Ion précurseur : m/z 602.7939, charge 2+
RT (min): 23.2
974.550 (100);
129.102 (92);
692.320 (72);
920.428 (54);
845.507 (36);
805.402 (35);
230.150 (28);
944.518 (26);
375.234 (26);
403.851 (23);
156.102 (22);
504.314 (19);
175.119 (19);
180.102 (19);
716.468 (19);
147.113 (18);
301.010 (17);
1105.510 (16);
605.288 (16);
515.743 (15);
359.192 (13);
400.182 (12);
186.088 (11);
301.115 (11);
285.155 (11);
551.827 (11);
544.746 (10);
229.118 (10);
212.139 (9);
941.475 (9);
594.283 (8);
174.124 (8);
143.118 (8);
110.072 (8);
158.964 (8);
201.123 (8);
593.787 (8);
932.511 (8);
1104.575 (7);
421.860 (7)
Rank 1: VGQDLSDDK(lac)R (0.90)
Mods: lactylation on K9; Elemental formula: C48H81N15O21; Error: +0.1 ppm; Matched intensity: 49%; Cleavages seen: 7 of 9; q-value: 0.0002; Source protein: Mitochondrial enolase superfamily member 1 (LOC113208026, A0A9C6XAM7); Measured neutral mass: 1203.573 Da
Assigned peaks:
129.102  a(2)
175.119  y(1)
186.088  int(GQ)
201.123  int(LS)
229.118  int(DL)
285.155  b(3)
301.115  int(GQD)
375.234  y(2)
400.182  b(4)
544.746  y(9)-NH3(2+)
593.787  p-H2O(2+)
594.283  p-NH3(2+)
605.288  y(4)
692.320  y(5)
805.402  y(6)
920.428  y(7)
1105.510  y(9)

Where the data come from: This one is from Frankliniella sp. BIOUG14947-G11. The sample: material: whole insect; extract: anti-lactyllysine immunoaffinity enrichment. Digested with trypsin. Fragmentation: HCD; instrument: Q Exactive HF.